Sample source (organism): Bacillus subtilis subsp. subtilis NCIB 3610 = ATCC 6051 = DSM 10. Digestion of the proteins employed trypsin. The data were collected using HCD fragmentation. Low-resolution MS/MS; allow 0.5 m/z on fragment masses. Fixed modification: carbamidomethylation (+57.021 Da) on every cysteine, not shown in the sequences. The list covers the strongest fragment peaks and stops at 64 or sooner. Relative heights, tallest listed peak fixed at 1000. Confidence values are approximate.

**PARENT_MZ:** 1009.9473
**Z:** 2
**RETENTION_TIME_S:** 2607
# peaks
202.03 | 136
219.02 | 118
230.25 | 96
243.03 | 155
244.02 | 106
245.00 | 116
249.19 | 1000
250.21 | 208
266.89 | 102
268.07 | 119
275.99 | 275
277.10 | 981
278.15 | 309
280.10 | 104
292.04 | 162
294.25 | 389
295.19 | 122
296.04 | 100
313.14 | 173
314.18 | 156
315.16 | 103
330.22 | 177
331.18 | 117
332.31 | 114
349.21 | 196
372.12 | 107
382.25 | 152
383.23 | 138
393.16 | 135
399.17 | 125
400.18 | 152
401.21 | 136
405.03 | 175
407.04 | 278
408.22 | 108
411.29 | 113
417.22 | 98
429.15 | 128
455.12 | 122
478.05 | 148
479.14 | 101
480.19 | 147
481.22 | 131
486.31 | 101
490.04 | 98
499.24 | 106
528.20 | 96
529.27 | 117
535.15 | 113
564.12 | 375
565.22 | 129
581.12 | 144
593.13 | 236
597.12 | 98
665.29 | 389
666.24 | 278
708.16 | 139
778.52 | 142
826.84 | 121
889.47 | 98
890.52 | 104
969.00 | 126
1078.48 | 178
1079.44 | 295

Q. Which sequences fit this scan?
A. IYMCDEEGDQLTGNVFK
Posterior probability: 99%
Other contenders: none

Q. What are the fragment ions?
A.
249.19  a2
277.10  b2
294.25  y2
393.16  y3
564.12  y5
565.22  y5 iso1
665.29  y6
778.52  y7
1078.48  y10

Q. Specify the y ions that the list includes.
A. y2, y3, y5, y6, y7 and y10.

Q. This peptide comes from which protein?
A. Uncharacterized EAL-domain containing protein YkuI (ykuI, O35014), residues 312 to 328.

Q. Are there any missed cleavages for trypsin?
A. No missed sites.